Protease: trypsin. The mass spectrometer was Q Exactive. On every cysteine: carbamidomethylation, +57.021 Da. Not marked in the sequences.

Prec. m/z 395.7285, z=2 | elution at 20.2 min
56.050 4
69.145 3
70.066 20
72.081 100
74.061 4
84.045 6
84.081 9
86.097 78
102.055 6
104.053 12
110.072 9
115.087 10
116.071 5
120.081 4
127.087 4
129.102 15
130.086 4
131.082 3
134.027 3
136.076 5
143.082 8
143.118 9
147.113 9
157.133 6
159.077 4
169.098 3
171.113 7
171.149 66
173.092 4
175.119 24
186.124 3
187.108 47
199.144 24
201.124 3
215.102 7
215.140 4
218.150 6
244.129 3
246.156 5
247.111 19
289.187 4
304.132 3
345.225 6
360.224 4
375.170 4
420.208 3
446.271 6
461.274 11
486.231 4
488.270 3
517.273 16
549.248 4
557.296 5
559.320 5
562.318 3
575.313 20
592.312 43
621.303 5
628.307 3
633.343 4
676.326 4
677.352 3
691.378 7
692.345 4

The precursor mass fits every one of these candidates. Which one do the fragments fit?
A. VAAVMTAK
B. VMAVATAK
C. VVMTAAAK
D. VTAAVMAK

Answer: C

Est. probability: 0.99
Identified fragments: y1 = 147.113, y2 = 218.150, y3 = 289.187, y4 = 360.224, y5 = 461.274, y6 = 592.312, y7 = 691.378, b2 = 199.144, y1-H2O = 129.102, y1-NH3 = 130.086, y2-NH3 = 201.124, a2 = 171.149, internal-TAA = 244.129, internal-MTA = 304.132, internal-MTAA = 375.170, V immonium = 72.081, T immonium = 74.061, K-NH3 immonium = 84.081, M immonium = 104.053